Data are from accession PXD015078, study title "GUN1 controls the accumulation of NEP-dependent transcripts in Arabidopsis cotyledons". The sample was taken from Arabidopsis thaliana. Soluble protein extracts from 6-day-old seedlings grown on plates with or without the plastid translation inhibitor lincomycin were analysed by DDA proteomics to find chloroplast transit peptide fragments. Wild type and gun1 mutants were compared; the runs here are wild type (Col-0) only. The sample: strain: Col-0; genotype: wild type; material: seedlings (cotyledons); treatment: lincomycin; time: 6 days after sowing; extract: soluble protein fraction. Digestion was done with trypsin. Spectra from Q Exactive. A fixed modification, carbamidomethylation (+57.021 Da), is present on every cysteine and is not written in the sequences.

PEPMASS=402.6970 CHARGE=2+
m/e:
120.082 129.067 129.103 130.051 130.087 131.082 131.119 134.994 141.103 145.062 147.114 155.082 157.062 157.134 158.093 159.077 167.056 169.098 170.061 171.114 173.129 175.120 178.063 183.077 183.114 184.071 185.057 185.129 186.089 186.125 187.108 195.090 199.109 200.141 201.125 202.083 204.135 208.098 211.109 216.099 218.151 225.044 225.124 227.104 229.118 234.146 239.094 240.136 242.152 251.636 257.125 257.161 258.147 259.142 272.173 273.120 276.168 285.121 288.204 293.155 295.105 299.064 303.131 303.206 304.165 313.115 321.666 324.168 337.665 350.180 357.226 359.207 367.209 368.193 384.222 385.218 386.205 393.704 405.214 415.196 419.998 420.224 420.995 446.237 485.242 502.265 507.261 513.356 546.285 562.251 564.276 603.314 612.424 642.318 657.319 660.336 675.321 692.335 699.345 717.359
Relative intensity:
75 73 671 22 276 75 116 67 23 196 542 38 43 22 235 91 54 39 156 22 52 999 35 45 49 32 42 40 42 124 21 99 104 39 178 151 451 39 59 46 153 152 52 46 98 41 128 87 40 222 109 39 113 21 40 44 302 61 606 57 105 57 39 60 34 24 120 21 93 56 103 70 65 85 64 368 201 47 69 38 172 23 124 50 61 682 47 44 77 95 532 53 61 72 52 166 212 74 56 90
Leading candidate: SGGTPETR - 99%
Mods: none
Formula: C31H53N11O14
Theoretical neutral mass: 803.3773 Da
Observed mass: 803.379 Da
Order taken from the database: none
Explained peaks: 145.062 (b2) | 158.093 (y1-NH3) | 175.120 (y1) | 184.071 (b3-H2O) | 202.083 (b3) | 216.099 (GGT internal) | 251.636 (y4++) | 259.142 (y2-NH3) | 276.168 (y2) | 285.121 (b4-H2O) | 293.155 (y5-H2O++) | 303.131 (b4) | 321.666 (y6-H2O++) | 350.180 (y7-H2O++) | 405.214 (y3) | 485.242 (y4-NH3) | 502.265 (y4) | 603.314 (y5) | 642.318 (y6-H2O) | 660.336 (y6) | 699.345 (y7-H2O) | 717.359 (y7)